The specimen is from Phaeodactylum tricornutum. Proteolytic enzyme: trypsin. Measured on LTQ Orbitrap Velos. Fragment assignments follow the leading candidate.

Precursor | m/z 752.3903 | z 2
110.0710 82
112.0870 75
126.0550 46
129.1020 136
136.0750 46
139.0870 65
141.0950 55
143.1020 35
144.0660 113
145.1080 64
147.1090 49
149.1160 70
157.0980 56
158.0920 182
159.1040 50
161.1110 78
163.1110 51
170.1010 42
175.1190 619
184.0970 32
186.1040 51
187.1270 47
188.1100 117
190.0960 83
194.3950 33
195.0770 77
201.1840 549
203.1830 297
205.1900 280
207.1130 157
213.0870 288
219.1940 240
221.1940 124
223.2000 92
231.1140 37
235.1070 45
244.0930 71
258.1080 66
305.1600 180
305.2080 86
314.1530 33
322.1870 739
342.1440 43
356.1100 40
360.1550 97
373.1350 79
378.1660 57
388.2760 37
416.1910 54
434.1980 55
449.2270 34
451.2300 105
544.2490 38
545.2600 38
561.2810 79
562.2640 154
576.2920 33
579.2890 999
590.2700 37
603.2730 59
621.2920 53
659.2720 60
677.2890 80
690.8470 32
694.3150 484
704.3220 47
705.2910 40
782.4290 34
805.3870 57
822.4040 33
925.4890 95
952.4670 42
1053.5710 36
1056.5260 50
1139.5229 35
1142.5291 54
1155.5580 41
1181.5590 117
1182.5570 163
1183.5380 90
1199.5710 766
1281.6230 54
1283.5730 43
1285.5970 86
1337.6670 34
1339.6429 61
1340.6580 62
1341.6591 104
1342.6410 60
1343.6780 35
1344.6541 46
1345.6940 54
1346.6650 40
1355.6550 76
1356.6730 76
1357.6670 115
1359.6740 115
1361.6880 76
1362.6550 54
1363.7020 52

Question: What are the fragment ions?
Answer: imm(R-NH3) at 112.09, b1 at 144.07, y1-NH3 at 158.09, y1 at 175.12, b2-H2O at 213.09, y2-NH3 at 305.16, y2 at 322.19, b3-H2O at 360.16, internal-DQE at 373.14, b3 at 378.17, y3 at 451.23, y4-H2O at 561.28, y4-NH3 at 562.26, y4 at 579.29, y5-NH3 at 677.29, y5 at 694.32, b5 at 925.49, y8-NH3 at 1343.68

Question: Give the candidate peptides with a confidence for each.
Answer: [Acetyl]-TSFK[iTRAQ8plex]DQEFR
How sure: 0.99

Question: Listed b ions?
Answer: b1, b3 and b5.

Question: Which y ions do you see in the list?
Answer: y1, y2, y3, y4 and y5.

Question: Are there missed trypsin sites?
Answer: The sequence shows 1: after K4.

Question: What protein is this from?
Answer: Serine hydroxymethyltransferase (SHMT, B5Y594), residues 2 to 10.